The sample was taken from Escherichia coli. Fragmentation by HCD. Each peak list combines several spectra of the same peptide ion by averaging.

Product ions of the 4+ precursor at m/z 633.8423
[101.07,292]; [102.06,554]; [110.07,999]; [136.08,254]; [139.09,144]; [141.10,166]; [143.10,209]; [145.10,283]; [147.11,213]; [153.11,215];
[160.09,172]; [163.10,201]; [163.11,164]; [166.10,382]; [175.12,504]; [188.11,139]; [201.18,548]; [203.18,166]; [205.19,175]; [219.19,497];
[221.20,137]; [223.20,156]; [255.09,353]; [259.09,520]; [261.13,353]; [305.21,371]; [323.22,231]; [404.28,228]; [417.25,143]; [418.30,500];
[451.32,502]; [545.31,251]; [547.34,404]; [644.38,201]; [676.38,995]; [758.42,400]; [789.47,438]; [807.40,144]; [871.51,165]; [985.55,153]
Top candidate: (itraq8)-LEEIIQAHDGHNLNVQLER
Confidence: 99%
Could also be: none found
Modified residues: an iTRAQ 8-plex tag on the N-terminus; Molecular formula: C102[13C]7H178N33[15N]O35; Source protein: Energy-dependent translational throttle protein EttA (ettA, P0A9W3); Protein positions: 128-146; Organism: Escherichia coli; Order not fixed by the main ion series: I5-H11, L17-E18
Matched peaks: 101.07 imm. Q, 102.06 imm. E, 110.07 imm. H, 175.12 y1, 259.09 int EE, 305.21 cleaved tag, 417.25 y3, 418.30 b1, 545.31 y4, 547.34 b2, 644.38 y5, 676.38 b3, 758.42 y6, 789.47 b4, 807.40 y14-NH3++, 871.51 y7, 985.55 y8